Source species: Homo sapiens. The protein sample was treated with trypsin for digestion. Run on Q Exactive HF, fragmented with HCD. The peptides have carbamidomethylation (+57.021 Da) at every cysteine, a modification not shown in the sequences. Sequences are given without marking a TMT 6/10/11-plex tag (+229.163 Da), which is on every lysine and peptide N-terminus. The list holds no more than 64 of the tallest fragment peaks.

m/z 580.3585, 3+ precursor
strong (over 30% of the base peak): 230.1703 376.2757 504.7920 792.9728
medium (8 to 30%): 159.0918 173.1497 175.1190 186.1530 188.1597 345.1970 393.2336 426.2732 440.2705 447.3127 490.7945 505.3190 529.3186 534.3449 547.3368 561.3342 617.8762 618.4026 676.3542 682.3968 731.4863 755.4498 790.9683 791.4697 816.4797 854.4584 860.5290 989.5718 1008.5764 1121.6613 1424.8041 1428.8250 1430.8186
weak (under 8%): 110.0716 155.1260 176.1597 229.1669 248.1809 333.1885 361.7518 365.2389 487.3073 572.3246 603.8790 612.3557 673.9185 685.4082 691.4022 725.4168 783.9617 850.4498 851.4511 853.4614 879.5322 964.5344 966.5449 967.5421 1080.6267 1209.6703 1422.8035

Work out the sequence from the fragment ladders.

The precursor, m/z 580.3585 with charge state 3+, has neutral mass 1738.054 Da.

y series, reading in from the C-terminus, initial value water plus a proton (19.018):
y1 376.2757: +357.2579 = K(+229.16)
y2 505.3190: +129.0433 = E
y3 618.4026: +113.0836 = L/I
y4 731.4863: +113.0837 = L/I
y5 860.5290: +129.0427 = E
y6 989.5718: +129.0428 = E
MH+ minus the last y ion: 749.49 = a gap that could be K(+229.16) + Y, after taking off the terminal +229.16

The b ladder begins at 1.007 (a proton) and is read from the N-terminus:
b1 393.2336: +392.2263 = Y with the terminal +229.16
b3 879.5322: +486.2986 = a gap that could be E + K(+229.16)
b4 1008.5764: +129.0442 = E
b5 1121.6613: +113.0849 = L/I
MH+ minus water minus the last b ion: 599.39 = a stretch that the mass alone does not identify

The complement of y 989.5718 lies 357.26 from b 393.2336: K(+229.16)

Record: peptide YKEELIEK, matched; mass 1738.049 Da, calculated. Caveat: nothing in these steps tells L from I.

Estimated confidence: confident, 99%
Peak identities:
mz,ion
230.1703,cleaved tag
365.2389,a1
376.2757,y1
393.2336,b1
440.2705,b3²⁺
487.3073,y2-H2O
504.7920,b4²⁺
505.3190,y2
561.3342,b5²⁺
617.8762,b6²⁺
618.4026,y3
673.9185,y7²⁺
682.3968,b7²⁺
731.4863,y4
860.5290,y5
879.5322,b3
989.5718,y6
1008.5764,b4
1121.6613,b5